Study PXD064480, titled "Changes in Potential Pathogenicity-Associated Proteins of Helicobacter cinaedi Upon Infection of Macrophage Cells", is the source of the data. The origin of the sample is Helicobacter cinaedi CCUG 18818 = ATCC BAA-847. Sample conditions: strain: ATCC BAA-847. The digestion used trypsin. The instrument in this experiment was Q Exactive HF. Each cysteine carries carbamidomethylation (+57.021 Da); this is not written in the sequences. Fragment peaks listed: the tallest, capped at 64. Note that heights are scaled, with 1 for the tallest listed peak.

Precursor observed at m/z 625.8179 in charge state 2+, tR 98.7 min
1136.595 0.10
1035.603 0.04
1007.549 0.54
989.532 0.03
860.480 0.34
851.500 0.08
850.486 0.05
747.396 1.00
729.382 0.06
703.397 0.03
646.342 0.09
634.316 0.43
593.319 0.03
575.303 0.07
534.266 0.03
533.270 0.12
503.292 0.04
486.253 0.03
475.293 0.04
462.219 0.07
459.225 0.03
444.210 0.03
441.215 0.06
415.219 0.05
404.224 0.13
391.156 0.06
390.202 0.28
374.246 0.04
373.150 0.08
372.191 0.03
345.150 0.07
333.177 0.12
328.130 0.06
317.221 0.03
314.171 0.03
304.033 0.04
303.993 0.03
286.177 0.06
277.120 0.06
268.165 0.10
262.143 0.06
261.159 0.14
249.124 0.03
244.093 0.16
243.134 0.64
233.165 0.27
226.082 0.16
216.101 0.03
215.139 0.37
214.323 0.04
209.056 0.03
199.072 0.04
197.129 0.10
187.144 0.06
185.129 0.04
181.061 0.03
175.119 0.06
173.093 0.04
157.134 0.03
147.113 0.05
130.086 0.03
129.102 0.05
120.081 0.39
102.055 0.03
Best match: ENFITALEADK
How sure: very high
Modifications: none
Elemental formula: C55H87N13O20
Calculated mass: 1249.6190 Da
Precursor mass error: +1.8 ppm
Intensity explained: 63%
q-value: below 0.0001
Precursor neutral mass: 1249.621 Da
Order taken from the database: E1-N2
Peak assignments: {"102.06": "a1", "120.08": "F immonium", "129.10": "y1-H2O", "130.09": "y1-NH3", "147.11": "y1", "157.13": "int(AL-CO)", "173.09": "int(TA)", "185.13": "int(AL)", "187.14": "int(IT-CO)", "197.13": "int(IT-H2O)", "215.14": "int(IT)", "216.10": "a2", "226.08": "b2-H2O", "233.17": "int(FI-CO)", "244.09": "b2", "261.16": "int(FI)", "262.14": "y2", "268.17": "int(ITA-H2O)", "286.18": "int(ITA)", "314.17": "int(ALE)", "333.18": "y3", "373.15": "b3-H2O", "391.16": "b3", "415.22": "int(TALE)", "444.21": "y4-H2O", "462.22": "y4", "575.30": "y5", "646.34": "y6", "729.38": "y7-H2O", "747.40": "y7", "860.48": "y8", "989.53": "y9-H2O", "1007.55": "y9"}
Looks chimeric with: IEFILTEAASR/2 at m/z 625.34, with y1 175.12, b2 243.13, b3 390.20, y4 404.22, y5 533.27, y6 634.32, y10 1136.60